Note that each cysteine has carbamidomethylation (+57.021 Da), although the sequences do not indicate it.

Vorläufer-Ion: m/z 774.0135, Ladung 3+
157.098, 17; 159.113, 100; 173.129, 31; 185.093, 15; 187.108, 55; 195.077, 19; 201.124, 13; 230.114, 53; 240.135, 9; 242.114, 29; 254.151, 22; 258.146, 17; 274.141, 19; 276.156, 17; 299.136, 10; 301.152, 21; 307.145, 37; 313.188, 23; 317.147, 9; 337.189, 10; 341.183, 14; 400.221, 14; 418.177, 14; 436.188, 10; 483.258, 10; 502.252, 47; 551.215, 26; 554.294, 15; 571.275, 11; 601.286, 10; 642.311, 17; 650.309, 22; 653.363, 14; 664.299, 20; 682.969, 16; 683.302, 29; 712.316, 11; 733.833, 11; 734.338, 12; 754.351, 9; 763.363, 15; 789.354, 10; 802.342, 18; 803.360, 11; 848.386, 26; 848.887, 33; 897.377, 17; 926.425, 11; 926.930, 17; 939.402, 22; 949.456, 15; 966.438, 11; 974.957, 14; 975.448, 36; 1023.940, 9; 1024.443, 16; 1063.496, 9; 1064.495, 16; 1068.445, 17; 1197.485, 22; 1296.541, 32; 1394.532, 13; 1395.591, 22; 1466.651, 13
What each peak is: y2 +EK (276.156), y4 +PE (502.252), y11 (1394.532), y15^2+ (897.377), y18^2+ +PGV (1023.940), y18^3+ (682.969), b2 +SV (187.108), b3 +S (274.141), y2-18 (258.146), y5-98 (571.275), y6-98 (642.311), y7-98 (802.342), y8-98 (939.402), y9-98 (1068.445), y10-98 (1197.485), y13-98 (1466.651), y13-98^2+ (733.833), y15-98^2+ (848.386), y17-98^2+ (926.425), y18-98^2+ (974.957), a2 (159.113), SPG internal (242.114), PGV internal (254.151), TQA internal (301.152), VSPG internal (341.183), VTQA internal (400.221), PGVTQ internal (483.258), PGVTQA internal (554.294), y18^3+ isotope (683.302), y13-98^2+ isotope (734.338), y15-98^2+ isotope (848.887), y17-98^2+ isotope (926.930), y18^2+ isotope (1024.443)
Candidate sequences:
1. SVSPGVTQAVVEEHCAS(ph)PEEK: 0.99
Modifications: phosphorylation on S17 | Mass error: +4.2 ppm | Share of listed intensity explained: 56% | Bonds covered: 6 of 20 | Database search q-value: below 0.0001 | Protein: Microtubule-associated protein 1B (Map1b, P14873) | Position in protein: 1291-1311 | Organism: Mus musculus | Measured neutral mass: 2319.019 Da | Residues whose order the peaks leave open: S1-V2, P4-V6, T7-V10, V11-S17, P18-E19, E20-K21

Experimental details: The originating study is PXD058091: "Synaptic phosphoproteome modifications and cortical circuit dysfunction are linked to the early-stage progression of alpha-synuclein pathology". Organism of origin: Mus musculus. Conditions of this sample: strain: C57; material: sensorimotor cortex homogenate; treatment: monomeric alpha-synuclein (control); time: 3 months post-injection; extract: phosphopeptide enrichment (PolyMAC). The protease used was trypsin. Spectra from Orbitrap Fusion Lumos, fragmentation method HCD.